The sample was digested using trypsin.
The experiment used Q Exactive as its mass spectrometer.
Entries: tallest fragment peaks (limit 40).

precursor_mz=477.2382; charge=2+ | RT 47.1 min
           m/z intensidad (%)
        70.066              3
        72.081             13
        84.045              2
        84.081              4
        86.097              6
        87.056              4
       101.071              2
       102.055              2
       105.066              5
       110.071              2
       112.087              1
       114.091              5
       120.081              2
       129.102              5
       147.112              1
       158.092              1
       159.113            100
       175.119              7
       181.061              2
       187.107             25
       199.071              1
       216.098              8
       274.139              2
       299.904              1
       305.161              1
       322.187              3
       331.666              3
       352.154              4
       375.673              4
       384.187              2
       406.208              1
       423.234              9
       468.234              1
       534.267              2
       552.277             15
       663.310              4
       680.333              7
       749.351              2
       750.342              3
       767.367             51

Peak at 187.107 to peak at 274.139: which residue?
Measured gap 87.032 versus residue mass 87.032: a match to serine (S).

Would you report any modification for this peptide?
The answer is no.

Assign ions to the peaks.
175.119 -> y1 +R; 322.187 -> y2 +F; 423.234 -> y3 +T; 552.277 -> y4 +E; 680.333 -> y5 +Q; 767.367 -> y6 +S; 384.187 -> y6²⁺; 187.107 -> b2 +SV; 274.139 -> b3 +S; 158.092 -> y1-NH3; 305.161 -> y2-NH3; 406.208 -> y3-NH3; 534.267 -> y4-H2O; 663.310 -> y5-NH3; 331.666 -> y5-H2O²⁺; 749.351 -> y6-H2O; 750.342 -> y6-NH3; 375.673 -> y6-NH3²⁺; 159.113 -> a2; 468.234 -> p-H2O²⁺; 216.098 -> internal SQ; 72.081 -> imm(V); 84.045 -> imm(E-H2O); 101.071 -> imm(Q); 102.055 -> imm(E); 112.087 -> imm(R-NH3); 120.081 -> imm(F)

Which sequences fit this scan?
- SVSQETFR 99%

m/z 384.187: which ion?
What appears at m/z 384.187 is y6²⁺, namely the last 6 residues (SQETFR), charge 2+.

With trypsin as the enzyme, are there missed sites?
Count: 0.